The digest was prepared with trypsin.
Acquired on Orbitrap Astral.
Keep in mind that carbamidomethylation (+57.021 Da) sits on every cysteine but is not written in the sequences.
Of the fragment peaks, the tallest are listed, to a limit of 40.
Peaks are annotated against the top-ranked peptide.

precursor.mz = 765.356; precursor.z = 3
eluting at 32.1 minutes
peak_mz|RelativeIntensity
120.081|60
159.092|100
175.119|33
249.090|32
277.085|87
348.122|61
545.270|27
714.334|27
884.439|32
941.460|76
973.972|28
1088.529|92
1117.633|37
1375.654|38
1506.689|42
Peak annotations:
175.119 → y1 +R
714.334 → y5
884.439 → y7 +VA
941.460 → y8 +G
1088.529 → y9 +F
1375.654 → y11 +TW
1506.689 → y12 +M
973.972 → y17++
277.085 → b2 +M[Oxidation]E
348.122 → b3 +A
249.090 → a2
120.081 → immonium F
159.092 → immonium W
ID: M[Oxidation]EAAGAQLMTWFGVACELHR - 0.90
Order taken from the database: M1-E2, A4-L8, T10-W11, V14-A15, C16-H19